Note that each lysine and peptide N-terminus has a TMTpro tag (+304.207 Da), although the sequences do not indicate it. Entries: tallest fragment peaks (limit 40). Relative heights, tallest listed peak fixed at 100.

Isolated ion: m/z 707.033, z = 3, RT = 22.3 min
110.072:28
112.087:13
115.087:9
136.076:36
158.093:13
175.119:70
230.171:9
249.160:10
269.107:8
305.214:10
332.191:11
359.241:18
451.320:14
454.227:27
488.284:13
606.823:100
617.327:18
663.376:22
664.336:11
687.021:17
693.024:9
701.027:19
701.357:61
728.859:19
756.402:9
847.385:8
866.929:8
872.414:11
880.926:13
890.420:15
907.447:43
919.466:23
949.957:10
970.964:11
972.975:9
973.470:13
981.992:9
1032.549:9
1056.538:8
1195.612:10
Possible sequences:
- RSDEDYLYREELAR (0.99)
PTMs: only the fixed ones
Matched intensity: 77%
Backbone bonds with an ion: 7 of 13
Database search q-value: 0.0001
From protein: NADPH--cytochrome P450 reductase (Por, P37040)
Location: 568-581
Peak identities: 606.823: y9(2+); 175.119: y1; 701.357: prec-NH3(3+); 907.447: b5; 136.076: Y immonium; 454.227: b5(2+); 919.466: y7-NH3; 663.376: b3; 728.859: y11(2+); 701.027: prec-H2O(3+); 617.327: y5; 359.241: y3; 890.420: b5-NH3; 880.926: b11(2+); 112.087: R-NH3 immonium; 488.284: y4; 158.093: y1-NH3; 332.191: b3(2+); 664.336: y10(2+); 872.414: b11-NH3(2+); 1195.612: y9-NH3; 305.214: whole tag; 756.402: y6-NH3; 1032.549: y8-NH3

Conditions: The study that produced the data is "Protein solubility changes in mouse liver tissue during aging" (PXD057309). Species of origin: Mus musculus. Experimental condition: run type: fraction series; material: liver; fraction: 15. Proteolysis was carried out with trypsin. How were the spectra acquired? On Orbitrap Exploris 480, using HCD.